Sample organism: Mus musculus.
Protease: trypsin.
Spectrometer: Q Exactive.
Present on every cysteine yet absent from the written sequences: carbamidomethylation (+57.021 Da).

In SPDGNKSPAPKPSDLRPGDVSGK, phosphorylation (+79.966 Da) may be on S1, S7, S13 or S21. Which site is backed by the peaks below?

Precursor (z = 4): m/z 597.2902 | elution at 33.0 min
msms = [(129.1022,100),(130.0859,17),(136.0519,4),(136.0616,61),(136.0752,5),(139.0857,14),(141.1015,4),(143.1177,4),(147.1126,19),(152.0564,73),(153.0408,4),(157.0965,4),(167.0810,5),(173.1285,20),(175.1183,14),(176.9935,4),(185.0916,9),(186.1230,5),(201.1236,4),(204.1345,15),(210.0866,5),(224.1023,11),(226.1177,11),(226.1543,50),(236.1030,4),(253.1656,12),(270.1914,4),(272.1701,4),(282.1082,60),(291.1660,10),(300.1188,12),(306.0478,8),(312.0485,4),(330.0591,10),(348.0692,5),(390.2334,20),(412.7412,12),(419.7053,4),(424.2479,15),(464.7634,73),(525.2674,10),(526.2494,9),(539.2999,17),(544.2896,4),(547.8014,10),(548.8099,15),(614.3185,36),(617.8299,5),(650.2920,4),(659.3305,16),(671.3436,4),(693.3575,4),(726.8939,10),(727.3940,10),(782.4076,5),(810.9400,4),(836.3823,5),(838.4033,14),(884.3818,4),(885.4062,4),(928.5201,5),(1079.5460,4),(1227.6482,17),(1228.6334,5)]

The modification is placed on S7, which gives SPDGNKS[Phospho]PAPKPSDLRPGDVSGK. Evidence: b2 at 185.0916 and b3 at 300.1188. Fits S7. Does not fit S1. A fit to y12++ at 614.3185, y14++ at 726.8939 and y16++ at 810.9400 is obtained with S7 and not with S13. Take y4 at 390.2334, y9++ at 464.7634 and y12++ at 614.3185: this evidence fits S7 and not S21.

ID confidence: 95%
Matched peaks:
147.1126 y1 +K
204.1345 y2 +G
291.1660 y3 +S
390.2334 y4 +V
659.3305 y7 +PGD
928.5201 y9 +LR
464.7634 y9++
614.3185 y12++ +PSD
726.8939 y14++ +PK
810.9400 y16++ +PA
185.0916 b2 +SP
300.1188 b3 +D
129.1022 y1-H2O
130.0859 y1-NH3
186.1230 y2-H2O
167.0810 b2-H2O
282.1082 b3-H2O
836.3823 b9-H3PO4
157.0965 a2
525.2674 PKPSD internal
727.3940 y14++ iso1